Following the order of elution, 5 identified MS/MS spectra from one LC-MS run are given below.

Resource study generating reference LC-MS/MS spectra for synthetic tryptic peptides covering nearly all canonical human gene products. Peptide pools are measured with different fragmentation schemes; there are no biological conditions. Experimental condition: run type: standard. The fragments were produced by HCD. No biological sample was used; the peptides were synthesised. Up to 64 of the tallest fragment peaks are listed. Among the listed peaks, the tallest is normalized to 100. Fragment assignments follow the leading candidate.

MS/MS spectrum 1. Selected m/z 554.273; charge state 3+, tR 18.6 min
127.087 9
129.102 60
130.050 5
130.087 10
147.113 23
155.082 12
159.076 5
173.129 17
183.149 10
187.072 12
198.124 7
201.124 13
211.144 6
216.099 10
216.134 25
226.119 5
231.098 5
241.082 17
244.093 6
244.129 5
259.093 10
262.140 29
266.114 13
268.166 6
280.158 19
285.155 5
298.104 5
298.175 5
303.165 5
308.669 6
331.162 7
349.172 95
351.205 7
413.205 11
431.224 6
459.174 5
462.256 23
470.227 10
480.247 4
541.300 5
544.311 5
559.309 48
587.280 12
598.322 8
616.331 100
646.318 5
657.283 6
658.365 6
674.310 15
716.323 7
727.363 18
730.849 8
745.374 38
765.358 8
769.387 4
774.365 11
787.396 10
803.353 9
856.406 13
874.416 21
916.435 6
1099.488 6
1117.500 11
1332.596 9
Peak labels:
127.087	internal GP-28
129.102	y1-18
130.087	y1-17
147.113	y1
155.082	internal GP
159.076	internal GE-28
173.129	a2
183.149	internal PL-28
187.072	internal GE
198.124	internal SK-18
201.124	b2
211.144	internal PL
216.099	internal SQ
216.134	internal SK
231.098	internal EE-28
241.082	internal EE-18
244.093	internal GGE
244.129	y2-18
259.093	internal EE
262.140	y2
268.166	internal GPL
280.158	y5(2+)
285.155	internal SKS-18
298.175	internal PLS
303.165	internal SKS
308.669	y6(2+)
331.162	y3-18
349.172	y3
413.205	internal PLSD
431.224	internal SKSQ
462.256	y4
541.300	y5-18
544.311	b5
559.309	y5
598.322	y6-18
616.331	y6
727.363	y7-18
730.849	y14(2+)
745.374	y7
765.358	y15-18(2+)
769.387	b8-18
774.365	y15(2+)
787.396	b8
856.406	y8-18
874.416	y8
916.435	b9
1099.488	y11-18
1117.500	y11
1332.596	y13
Potential peptides:
1. LSKSQGGEEEGPLSDK 99%
Modifications: none

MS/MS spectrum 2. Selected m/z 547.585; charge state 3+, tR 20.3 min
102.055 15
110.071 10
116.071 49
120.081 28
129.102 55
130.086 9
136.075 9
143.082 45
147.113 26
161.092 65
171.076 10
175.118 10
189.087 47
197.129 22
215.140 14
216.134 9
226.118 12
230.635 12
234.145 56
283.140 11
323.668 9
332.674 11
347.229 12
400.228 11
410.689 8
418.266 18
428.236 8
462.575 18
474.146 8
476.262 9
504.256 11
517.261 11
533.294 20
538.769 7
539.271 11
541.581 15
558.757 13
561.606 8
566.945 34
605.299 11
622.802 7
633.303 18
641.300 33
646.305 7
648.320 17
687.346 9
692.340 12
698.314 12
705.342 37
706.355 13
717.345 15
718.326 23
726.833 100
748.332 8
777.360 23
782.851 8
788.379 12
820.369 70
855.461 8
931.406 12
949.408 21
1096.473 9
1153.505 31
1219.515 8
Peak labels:
102.055	immonium E
120.081	immonium F
129.102	y1-18
130.086	y1-17
147.113	y1
161.092	a2
171.076	b2-18
189.087	b2
216.134	y2-18
234.145	y2
347.229	y3
410.689	y8(2+)
418.266	y4
533.294	y5
541.581	p-18(3+)
641.300	y12(2+)
648.320	y6
692.340	b7
705.342	y7
718.326	y14-17(2+)
726.833	y14(2+)
777.360	y15(2+)
820.369	y8
931.406	y9-18
949.408	y9
1096.473	y10
1153.505	y11
Potential peptides:
1. STGNKGFEDGDDAISK 99%
Modifications: none

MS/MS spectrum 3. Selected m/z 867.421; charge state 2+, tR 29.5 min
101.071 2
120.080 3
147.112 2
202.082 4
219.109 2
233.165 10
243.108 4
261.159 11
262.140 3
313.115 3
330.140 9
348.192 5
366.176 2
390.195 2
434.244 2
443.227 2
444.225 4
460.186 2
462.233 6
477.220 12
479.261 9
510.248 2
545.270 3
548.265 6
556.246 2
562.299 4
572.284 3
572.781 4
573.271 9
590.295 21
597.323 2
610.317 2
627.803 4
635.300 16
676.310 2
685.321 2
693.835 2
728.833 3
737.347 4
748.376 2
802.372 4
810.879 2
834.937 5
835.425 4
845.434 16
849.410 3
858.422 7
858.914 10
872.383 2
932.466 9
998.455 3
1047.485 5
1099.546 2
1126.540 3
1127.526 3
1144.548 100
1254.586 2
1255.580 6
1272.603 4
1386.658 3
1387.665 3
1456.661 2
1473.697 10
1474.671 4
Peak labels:
101.071	immonium Q
120.080	immonium F
147.112	y1
202.082	internal SN
233.165	a2
243.108	internal NQ
261.159	b2
262.140	y2
330.140	internal SNQ
348.192	b3
390.195	y3
444.225	b4-18
462.233	b4
548.265	y5
562.299	a5
572.284	b5-18
572.781	y11(2+)
573.271	b5-17
590.295	b5
627.803	y12-18(2+)
635.300	y6
685.321	y13-17(2+)
693.835	y13(2+)
728.833	y14-17(2+)
737.347	y14(2+)
748.376	y7
802.372	b7
810.879	y15(2+)
845.434	y8
858.422	p-18(2+)
858.914	p-17(2+)
872.383	b8-17
932.466	y9
1047.485	y10
1099.546	b10
1126.540	y11-18
1127.526	y11-17
1144.548	y11
1254.586	y12-18
1255.580	y12-17
1272.603	y12
1386.658	y13
1387.665	y13 isotope
1456.661	y14-17
1473.697	y14
Potential peptides:
1. IFSNQPDSPISASQDK 99%
Modifications: none

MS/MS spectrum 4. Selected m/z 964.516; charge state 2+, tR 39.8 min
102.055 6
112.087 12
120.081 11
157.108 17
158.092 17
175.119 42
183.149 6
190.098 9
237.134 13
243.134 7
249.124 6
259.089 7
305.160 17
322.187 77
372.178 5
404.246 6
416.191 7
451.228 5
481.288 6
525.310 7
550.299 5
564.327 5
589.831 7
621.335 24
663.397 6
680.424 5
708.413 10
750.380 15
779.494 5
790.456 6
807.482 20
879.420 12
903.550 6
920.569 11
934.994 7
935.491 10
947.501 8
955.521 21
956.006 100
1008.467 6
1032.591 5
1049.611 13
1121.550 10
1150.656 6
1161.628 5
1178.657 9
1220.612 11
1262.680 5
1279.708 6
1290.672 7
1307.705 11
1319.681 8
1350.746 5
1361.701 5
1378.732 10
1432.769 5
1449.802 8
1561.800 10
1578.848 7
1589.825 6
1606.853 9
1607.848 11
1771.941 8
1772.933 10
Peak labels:
102.055	immonium E
112.087	immonium R-17
120.081	immonium F
157.108	y1-18
158.092	y1-17
175.119	y1
237.134	b2-17
243.134	internal LE
305.160	y2-17
322.187	y2
372.178	internal LEE
451.228	y3
481.288	b4
525.310	b9(2+)
550.299	y4
589.831	b10(2+)
621.335	y5
680.424	a6
708.413	b6
750.380	y6
779.494	a7
790.456	b7-17
807.482	b7
879.420	y7
903.550	b8-17
920.569	b8
955.521	p-18(2+)
956.006	p-17(2+)
1008.467	y8
1032.591	b9-17
1049.611	b9
1121.550	y9
1150.656	a10
1161.628	b10-17
1178.657	b10
1220.612	y10
1279.708	a11
1290.672	b11-17
1307.705	b11
1319.681	y11
1350.746	a12
1361.701	b12-17
1378.732	b12
1561.800	y13
1578.848	a14
1589.825	b14-17
1606.853	b14
1607.848	b14 isotope
1771.941	y15
1772.933	y15 isotope
Potential peptides:
1. RPINQVVLEEEAVEFR 99%
Modifications: none

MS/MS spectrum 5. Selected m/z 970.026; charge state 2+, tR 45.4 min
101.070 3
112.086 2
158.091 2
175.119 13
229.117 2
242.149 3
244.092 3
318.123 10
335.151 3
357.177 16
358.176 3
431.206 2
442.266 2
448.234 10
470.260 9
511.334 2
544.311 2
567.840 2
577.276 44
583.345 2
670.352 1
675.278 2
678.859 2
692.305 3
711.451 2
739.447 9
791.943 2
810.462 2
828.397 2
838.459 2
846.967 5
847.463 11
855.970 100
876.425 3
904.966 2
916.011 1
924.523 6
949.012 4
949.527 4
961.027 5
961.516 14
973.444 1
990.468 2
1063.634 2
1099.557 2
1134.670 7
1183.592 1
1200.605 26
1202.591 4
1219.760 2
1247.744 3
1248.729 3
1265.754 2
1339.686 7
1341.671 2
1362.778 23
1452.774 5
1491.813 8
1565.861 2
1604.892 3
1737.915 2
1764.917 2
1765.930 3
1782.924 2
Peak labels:
101.070	immonium Q
112.086	immonium R-17
158.091	y1-17
175.119	y1
229.117	b2
242.149	internal QL
244.092	internal DQ
318.123	y2-17
335.151	y2
357.177	b3
431.206	y3-17
442.266	a4
448.234	y3
470.260	b4
511.334	internal QLIR
567.840	b10(2+)
577.276	y4
583.345	b5
670.352	y11-17(2+)
675.278	y5-17
678.859	y11(2+)
692.305	y5
711.451	a6
739.447	b6
791.943	y13(2+)
846.967	y14-18(2+)
847.463	y14-17(2+)
855.970	y14(2+)
876.425	y7
904.966	y15-17(2+)
961.027	p-18(2+)
961.516	p-17(2+)
973.444	y8-17
990.468	y8
1063.634	b9
1134.670	b10
1183.592	y10-17
1200.605	y10
1219.760	a11
1247.744	b11
1339.686	y11-17
1362.778	b12
1452.774	y12-17
1491.813	b13
1565.861	y13-17
1604.892	b14
1764.917	b15
1765.930	b15 isotope
Potential peptides:
1. IDQLIRPINALDELC(cam)R 99%
Modifications: carbamidomethylation on C15